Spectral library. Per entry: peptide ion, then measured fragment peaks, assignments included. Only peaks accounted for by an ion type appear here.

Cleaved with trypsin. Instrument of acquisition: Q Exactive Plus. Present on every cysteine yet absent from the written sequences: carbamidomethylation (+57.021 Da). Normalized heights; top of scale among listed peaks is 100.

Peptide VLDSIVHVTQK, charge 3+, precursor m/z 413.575
-----
86.097 100 immonium L/I;
101.071 3 immonium Q;
110.071 26 immonium H;
129.102 25 y1-H2O;
130.086 11 y1-NH3;
147.112 17 y1;
173.128 8 int SI-CO;
175.071 3 int DS-CO;
183.113 7 int SI-H2O;
185.165 38 a2;
201.123 16 int SI;
203.066 3 int DS;
209.141 2 int VH-CO;
213.160 7 b2;
229.118 8 int LD;
237.133 18 int VH;
257.161 2 y2-H2O;
275.172 2 y2;
298.140 16 int LDS-H2O;
306.677 3 y5++;
316.150 16 int LDS;
336.202 6 int VHV;
338.182 7 int HVT;
376.218 16 y3;
437.250 6 int SIVH;
456.267 3 y8++;
475.285 10 y4;
513.781 2 y9++;
594.328 2 y5-H2O;
612.345 29 y5;
711.411 25 y6;
824.490 3 y7;
911.521 4 y8;
1026.553 2 y9
-----
Confidence in the match: very high, 99%

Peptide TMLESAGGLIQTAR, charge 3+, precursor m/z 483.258
-----
175.119 27 y1;
205.099 34 a2;
229.129 12 y2-NH3;
233.096 22 b2;
246.157 7 y2;
347.201 38 y3;
457.253 22 y4-H2O;
458.237 18 y4-NH3;
475.261 100 y4;
544.243 5 b5-H2O;
588.345 67 y5;
701.423 8 y6;
729.315 12 b8-H2O;
747.335 9 b8;
815.466 14 y8;
973.537 12 y10
-----
Confidence in the match: very high, 99%

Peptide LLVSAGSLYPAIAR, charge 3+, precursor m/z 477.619
-----
131.081 4 int SA-CO;
136.075 80 immonium Y;
141.102 6 int PA-CO;
159.076 5 int SA;
169.096 13 int PA;
173.128 8 int SL-CO;
175.119 11 y1;
183.113 2 int SL-H2O;
187.108 5 int VS;
199.180 18 a2;
201.123 4 int SL;
216.098 2 int SAG;
227.175 14 b2;
229.130 2 y2-NH3;
246.156 4 y2;
264.168 13 y5++;
282.181 7 int PAI;
326.243 2 b3;
353.218 4 int PAIA;
359.238 11 y3;
430.276 23 y4;
510.303 5 y5-NH3;
527.329 100 y5;
610.356 6 b7-H2O;
690.393 19 y6;
803.473 2 y7;
890.506 2 y8;
947.521 5 y9
-----
Confidence in the match: very high, 99%

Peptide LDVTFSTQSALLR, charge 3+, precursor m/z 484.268
-----
101.071 27 immonium Q;
120.081 90 immonium F;
158.093 7 y1-NH3;
175.119 39 y1;
185.127 7 int AL;
201.123 40 a2;
229.118 8 b2;
288.202 10 y2;
401.287 14 y3;
472.323 32 y4;
559.356 100 y5;
670.386 9 y6-NH3;
687.412 31 y6
-----
Confidence in the match: very high, 99%